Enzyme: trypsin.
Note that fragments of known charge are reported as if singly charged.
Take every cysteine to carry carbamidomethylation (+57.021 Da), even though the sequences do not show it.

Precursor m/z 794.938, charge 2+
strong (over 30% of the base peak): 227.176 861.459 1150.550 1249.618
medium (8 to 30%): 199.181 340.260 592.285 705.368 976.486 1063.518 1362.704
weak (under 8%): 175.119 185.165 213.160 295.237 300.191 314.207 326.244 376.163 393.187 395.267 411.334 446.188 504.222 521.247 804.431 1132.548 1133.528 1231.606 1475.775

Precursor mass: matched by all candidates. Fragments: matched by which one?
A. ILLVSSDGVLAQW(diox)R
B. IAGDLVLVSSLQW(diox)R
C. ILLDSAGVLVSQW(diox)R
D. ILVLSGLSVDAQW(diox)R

Final answer: A, ILLVSSDGVLAQW(diox)R. Matches among the b and y ions: 15 for A, 4 for B, 8 for C and 10 for D.

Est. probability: 90%
Peaks accounted for:
175.119 y1
185.165 internal LV-CO
199.181 a2
213.160 internal LV
227.176 b2
300.191 internal LVS
326.244 internal LLV
340.260 b3
376.163 y2-NH3
393.187 y2
504.222 y3-NH3
521.247 y3
592.285 y4
705.368 y5
804.431 y6
861.459 y7
976.486 y8
1063.518 y9
1132.548 y10-H2O
1133.528 y10-NH3
1150.550 y10
1231.606 y11-H2O
1249.618 y11
1362.704 y12
1475.775 y13